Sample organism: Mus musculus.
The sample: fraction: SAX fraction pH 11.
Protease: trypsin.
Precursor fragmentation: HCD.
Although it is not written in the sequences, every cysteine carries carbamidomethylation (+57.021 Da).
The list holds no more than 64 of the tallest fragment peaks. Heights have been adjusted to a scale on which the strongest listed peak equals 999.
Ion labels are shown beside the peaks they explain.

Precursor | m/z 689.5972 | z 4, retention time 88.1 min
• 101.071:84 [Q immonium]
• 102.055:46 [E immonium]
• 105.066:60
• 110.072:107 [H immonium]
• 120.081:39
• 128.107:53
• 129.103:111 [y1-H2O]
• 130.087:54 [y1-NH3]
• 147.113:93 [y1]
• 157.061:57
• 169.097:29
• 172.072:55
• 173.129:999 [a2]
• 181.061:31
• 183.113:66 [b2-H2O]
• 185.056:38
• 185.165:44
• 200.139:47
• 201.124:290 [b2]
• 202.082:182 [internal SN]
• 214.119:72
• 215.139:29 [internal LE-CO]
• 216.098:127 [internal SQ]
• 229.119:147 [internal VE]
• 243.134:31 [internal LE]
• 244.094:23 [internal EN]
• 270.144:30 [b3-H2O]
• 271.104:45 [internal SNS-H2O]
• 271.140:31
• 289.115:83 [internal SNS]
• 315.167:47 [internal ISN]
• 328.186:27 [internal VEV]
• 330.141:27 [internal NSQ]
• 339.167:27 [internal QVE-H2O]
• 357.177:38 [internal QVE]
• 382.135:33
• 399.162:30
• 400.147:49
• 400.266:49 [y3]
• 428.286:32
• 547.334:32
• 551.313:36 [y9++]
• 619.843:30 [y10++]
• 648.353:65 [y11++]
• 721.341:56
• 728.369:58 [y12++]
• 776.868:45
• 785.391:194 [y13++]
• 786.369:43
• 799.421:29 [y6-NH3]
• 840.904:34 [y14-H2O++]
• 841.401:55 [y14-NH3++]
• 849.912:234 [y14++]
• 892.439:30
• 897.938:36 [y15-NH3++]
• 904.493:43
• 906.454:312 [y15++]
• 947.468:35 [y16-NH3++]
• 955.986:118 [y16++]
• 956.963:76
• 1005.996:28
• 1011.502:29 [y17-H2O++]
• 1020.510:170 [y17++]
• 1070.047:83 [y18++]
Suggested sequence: SISNSQVEVLENCGHSVVMERPRK (0.99)
Calculated mass: 2754.3541 Da | Bond coverage: 13 of 23 | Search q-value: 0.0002 | Protein match: Monoacylglycerol lipase ABHD6 (Abhd6, Q8R2Y0) | Position in protein: 292-315 | Observed mass: 2754.360 Da | Residues the ladder does not order: S1-I2, S3-Q6, S16-R21, P22-R23